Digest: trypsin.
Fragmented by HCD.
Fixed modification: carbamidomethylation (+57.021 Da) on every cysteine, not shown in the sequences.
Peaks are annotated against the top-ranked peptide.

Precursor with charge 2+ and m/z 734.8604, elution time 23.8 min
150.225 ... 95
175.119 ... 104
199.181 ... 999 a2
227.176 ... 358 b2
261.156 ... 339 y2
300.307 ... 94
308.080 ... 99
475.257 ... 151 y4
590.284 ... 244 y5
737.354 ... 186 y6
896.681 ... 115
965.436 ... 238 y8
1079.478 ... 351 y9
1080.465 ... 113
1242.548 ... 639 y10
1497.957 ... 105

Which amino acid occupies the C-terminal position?
K, that is, lysine.

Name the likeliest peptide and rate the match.
1. IIYNNNFDDVNK	confident, 99%